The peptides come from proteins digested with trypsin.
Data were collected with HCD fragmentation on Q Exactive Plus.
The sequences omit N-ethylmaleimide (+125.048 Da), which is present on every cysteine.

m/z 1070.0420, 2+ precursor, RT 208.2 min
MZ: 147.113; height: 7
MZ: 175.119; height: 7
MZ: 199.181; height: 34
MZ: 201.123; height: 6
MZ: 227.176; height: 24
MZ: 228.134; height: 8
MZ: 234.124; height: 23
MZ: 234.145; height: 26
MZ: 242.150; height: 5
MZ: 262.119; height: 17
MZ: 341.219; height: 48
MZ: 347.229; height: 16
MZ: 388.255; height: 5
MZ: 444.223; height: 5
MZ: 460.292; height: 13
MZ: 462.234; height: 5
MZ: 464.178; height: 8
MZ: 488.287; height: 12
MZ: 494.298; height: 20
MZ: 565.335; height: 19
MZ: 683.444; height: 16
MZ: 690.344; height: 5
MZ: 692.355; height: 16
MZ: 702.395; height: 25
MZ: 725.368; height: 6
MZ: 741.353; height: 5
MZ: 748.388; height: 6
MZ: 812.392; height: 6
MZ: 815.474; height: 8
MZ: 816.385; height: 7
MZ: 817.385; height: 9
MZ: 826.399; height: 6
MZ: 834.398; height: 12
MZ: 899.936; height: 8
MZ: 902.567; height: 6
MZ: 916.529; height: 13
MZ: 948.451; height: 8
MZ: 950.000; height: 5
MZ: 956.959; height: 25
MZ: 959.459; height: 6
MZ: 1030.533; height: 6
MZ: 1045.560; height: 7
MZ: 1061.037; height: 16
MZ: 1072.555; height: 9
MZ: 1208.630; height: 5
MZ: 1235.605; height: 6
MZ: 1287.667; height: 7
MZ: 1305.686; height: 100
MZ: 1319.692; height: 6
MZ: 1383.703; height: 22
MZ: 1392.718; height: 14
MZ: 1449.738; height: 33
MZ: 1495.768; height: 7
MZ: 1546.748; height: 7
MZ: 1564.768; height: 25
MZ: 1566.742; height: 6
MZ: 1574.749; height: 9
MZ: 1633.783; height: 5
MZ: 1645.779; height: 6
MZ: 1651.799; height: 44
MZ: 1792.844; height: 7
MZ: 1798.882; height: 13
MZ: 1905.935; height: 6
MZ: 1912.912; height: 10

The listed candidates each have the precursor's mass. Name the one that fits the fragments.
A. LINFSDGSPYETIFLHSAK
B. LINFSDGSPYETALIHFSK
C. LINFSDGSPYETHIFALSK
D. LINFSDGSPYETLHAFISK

Candidate D. In terms of matched b and y ions, the counts are 22 for A, 23 for B, 27 for C and 30 for D.

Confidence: confident
Annotation:
  147.113 y1
  234.145 y2
  347.229 y3
  494.298 y4
  565.335 y5
  702.395 y6
  815.474 y7
  916.529 y8
  1045.560 y9
  1208.630 y10
  1305.686 y11
  1392.718 y12
  1449.738 y13
  725.368 y13^2
  1564.768 y14
  1651.799 y15
  826.399 y15^2
  1798.882 y16
  899.936 y16^2
  1912.912 y17
  956.959 y17^2
  227.176 b2
  341.219 b3
  488.287 b4
  690.344 b6
  834.398 b8
  1574.749 b14
  1645.779 b15
  1792.844 b16
  1905.935 b17
  1287.667 y11-18
  1546.748 y14-18
  1633.783 y15-18
  948.451 y17-17^2
  816.385 b8-18
  199.181 a2
  460.292 a4
  1061.037 parent-18^2
  201.123 IS internal
  228.134 IN internal
  234.124 NF-28 internal
  262.119 NF internal
  462.234 INFS internal
  464.178 NFSD internal
  741.353 PYETLH internal